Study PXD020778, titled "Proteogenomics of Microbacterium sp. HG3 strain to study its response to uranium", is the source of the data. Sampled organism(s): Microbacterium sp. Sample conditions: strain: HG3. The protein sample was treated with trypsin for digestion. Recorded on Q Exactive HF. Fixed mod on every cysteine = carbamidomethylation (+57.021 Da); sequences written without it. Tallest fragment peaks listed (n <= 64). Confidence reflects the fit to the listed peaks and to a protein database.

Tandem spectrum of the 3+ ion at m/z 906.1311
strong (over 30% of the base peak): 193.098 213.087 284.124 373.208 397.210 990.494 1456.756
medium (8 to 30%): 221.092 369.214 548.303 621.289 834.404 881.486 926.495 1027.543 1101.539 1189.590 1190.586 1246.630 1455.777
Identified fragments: y3 +PEK 373.208, y5 +TM(+15.99) 621.289, y7 +VN 834.404, y9 +GV 990.494, y11 +AQ 1189.590, b2 +DP 213.087, b3 +A 284.124, b4 +L 397.210, y9-CH4SO 926.495, a4 369.214, y11 iso1 1190.586
Ranking:
1. DPALPDTLYVTELVAQGVVNTM(+15.99)PEK [high, 90%]
Mass error: +1.4 ppm | Order not shown by the fragments: D1-P2, P5-V14, A15-Q16, G17-V18, V19-N20, T21-M22, P23-K25